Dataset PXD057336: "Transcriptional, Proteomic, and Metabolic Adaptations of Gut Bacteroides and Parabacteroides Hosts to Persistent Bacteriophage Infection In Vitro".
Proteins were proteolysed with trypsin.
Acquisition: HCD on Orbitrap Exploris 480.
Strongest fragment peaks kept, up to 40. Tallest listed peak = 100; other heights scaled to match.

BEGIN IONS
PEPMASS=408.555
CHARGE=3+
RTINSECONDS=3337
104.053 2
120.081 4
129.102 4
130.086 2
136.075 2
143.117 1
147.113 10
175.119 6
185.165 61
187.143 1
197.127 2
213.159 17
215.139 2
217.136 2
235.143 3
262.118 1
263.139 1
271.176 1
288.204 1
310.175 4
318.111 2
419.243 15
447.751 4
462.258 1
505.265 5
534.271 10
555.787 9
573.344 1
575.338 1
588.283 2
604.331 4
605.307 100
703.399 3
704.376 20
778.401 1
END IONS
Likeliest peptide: ITDVFGYRPR (fairly high)
Mods: none | Chemical formula: C56H86N16O15 | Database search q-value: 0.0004 | Residues the ladder does not order: V4-P9
Labelled peaks: 120.081 is imm(F); 136.075 is imm(Y); 175.119 is y1; 187.143 is a2; 197.127 is b2-H2O; 215.139 is b2; 447.751 is y7²⁺; 505.265 is y8²⁺; 555.787 is y9²⁺; 778.401 is y6-NH3